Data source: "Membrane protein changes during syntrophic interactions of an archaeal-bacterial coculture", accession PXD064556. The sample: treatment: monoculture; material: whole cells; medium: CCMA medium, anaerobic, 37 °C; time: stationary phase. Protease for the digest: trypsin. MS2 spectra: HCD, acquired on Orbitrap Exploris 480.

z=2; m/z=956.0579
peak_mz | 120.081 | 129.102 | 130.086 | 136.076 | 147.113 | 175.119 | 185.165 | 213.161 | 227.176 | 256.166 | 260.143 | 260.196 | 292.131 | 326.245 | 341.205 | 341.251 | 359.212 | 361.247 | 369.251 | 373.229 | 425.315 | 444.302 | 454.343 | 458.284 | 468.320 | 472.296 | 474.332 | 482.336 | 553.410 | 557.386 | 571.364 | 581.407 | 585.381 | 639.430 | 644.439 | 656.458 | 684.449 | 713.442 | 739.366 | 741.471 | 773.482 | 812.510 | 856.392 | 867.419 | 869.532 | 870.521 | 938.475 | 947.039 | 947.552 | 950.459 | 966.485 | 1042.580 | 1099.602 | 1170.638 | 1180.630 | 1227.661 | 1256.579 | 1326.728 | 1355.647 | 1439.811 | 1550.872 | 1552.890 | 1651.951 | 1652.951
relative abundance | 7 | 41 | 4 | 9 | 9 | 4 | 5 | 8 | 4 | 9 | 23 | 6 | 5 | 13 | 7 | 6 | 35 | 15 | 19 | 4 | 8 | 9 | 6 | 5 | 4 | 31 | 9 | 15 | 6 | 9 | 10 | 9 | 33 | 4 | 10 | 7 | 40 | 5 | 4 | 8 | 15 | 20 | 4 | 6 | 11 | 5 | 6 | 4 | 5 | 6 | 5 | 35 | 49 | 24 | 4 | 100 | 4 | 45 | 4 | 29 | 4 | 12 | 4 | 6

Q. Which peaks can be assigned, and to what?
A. 1227.661 y13, 1099.602 y11, 1326.728 y14, 129.102 y1-H2O, 684.449 b6, 359.212 b3, 1042.580 y10, 585.381 b5, 472.296 b4, 1439.811 y15, 1170.638 y12, 260.143 b2, 812.510 b8, 361.247 y3, 773.482 y7, 326.245 int VIL, 1552.890 y16, 869.532 b9, 644.439 y6, 147.113 y1, 474.332 y4, 557.386 a5, 444.302 a4, 425.315 int VILV, 213.161 int VI, 741.471 b7, 656.458 a6, 341.205 b3-H2O, 454.343 int KVIL, 260.196 y2, 185.165 int VI-CO, 130.086 y1-NH3, 227.176 int IL, 1550.872 b16

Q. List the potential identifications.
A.
1. MKVILVGAGPGDEGLITLK (99%)

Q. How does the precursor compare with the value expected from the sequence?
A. By calculation the m/z is 956.0528, which means an error of +5.3 ppm.

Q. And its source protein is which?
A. uroporphyrinogen-III C-methyltransferase (cobA, Q6LYM4, Methanococcus maripaludis), residues 1 to 19.

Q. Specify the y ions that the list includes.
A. y1, y2, y3, y4, y6, y7, y10, y11, y12, y13, y14, y15 and y16.